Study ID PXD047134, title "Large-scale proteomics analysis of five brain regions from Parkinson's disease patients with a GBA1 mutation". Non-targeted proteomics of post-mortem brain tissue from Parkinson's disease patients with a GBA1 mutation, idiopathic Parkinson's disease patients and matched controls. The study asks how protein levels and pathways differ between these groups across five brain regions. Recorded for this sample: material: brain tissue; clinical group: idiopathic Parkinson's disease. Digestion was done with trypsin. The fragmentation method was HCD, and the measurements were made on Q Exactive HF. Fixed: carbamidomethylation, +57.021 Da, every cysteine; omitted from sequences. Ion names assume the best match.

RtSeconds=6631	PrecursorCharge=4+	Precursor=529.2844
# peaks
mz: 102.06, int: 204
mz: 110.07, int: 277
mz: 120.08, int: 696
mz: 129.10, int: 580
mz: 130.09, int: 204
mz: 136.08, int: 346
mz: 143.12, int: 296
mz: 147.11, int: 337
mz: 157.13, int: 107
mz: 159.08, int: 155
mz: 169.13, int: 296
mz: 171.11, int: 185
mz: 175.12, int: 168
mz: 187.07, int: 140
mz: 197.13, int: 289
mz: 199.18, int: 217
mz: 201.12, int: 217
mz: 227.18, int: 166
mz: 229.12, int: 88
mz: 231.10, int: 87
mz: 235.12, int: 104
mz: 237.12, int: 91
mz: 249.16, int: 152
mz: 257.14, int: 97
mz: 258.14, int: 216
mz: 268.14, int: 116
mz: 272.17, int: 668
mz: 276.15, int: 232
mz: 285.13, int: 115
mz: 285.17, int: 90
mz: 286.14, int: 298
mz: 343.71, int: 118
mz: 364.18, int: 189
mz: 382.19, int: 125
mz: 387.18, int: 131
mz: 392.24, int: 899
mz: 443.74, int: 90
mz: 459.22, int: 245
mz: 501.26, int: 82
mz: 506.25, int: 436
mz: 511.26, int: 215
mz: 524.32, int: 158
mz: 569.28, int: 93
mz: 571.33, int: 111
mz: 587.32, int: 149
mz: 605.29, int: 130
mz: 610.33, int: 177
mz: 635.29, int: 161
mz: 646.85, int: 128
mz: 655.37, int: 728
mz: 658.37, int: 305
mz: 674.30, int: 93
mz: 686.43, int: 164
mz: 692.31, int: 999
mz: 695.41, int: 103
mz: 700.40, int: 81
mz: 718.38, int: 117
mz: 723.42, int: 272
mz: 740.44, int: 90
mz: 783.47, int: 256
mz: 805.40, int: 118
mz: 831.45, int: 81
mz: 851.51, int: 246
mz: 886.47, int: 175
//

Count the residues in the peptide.
18 residues in total.

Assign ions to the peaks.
{"147.11": "y(1) +K", "276.15": "y(2) +E", "506.25": "y(4) +TE", "635.29": "y(5) +E", "692.31": "y(6) +G", "805.40": "y(7) +L", "285.17": "b(2) +QR", "511.26": "b(4) +PE", "610.33": "b(5) +V", "723.42": "b(6) +I", "851.51": "b(7) +K", "524.32": "b(9) 2+ +PV", "655.37": "b(11) 2+ +FD", "129.10": "y(1)-H2O", "130.09": "y(1)-NH3", "258.14": "y(2)-H2O", "387.18": "y(3)-H2O", "674.30": "y(6)-H2O", "268.14": "b(2)-NH3", "646.85": "b(11)-NH3 2+", "286.14": "int. DLG", "459.22": "int. PVFD", "102.06": "immonium E", "120.08": "immonium F"}

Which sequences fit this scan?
{"QRPEVIKPVFDLGETEEK": 0.99}

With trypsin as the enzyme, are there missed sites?
It has none.

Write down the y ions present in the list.
y1, y2, y4, y5, y6 and y7.